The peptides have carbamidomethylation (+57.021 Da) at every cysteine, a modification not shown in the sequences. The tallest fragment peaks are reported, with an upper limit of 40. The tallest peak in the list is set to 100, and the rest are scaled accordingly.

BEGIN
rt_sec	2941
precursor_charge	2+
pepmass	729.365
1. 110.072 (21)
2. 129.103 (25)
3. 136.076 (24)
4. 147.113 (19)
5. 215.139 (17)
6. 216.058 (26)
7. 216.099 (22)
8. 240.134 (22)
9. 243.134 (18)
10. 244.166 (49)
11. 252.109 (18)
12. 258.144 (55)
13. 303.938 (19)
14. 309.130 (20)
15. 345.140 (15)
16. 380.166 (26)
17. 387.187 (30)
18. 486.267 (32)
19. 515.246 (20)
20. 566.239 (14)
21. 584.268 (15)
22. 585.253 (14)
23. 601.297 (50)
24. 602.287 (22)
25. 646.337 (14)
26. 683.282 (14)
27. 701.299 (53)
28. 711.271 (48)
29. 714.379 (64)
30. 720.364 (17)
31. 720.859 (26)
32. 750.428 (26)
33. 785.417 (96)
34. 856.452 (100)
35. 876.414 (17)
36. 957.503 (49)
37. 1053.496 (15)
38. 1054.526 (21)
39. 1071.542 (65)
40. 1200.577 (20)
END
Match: SGLENTAALDNQPK [secure]
Chemical formula: C60H100N18O24; Matched intensity: 68%; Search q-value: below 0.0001; Protein: Melanoma inhibitory activity protein 2 (Mia2, Q91ZV0); Observed mass: 1456.715 Da
Peak identities: 147.113 (y1), 244.166 (y2), 486.267 (y4), 601.297 (y5), 714.379 (y6), 785.417 (y7), 856.452 (y8), 957.503 (y9), 1071.542 (y10), 1200.577 (y11), 258.144 (b3), 387.187 (b4), 129.103 (y1-H2O), 1054.526 (y10-NH3), 240.134 (b3-H2O), 584.268 (b6-H2O), 585.253 (b6-NH3), 720.364 (p-H2O^2), 720.859 (p-NH3^2), 215.139 (internal LE-CO), 216.099 (internal NT), 243.134 (internal LE), 345.140 (internal ENT)

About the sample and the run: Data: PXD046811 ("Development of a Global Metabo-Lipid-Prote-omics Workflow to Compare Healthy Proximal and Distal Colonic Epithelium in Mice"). In terms of species, the sample is from Mus musculus. Conditions of this sample: genotype: wild type; health: healthy. The proteins underwent trypsin digestion. Acquired on Q Exactive HF-X with HCD.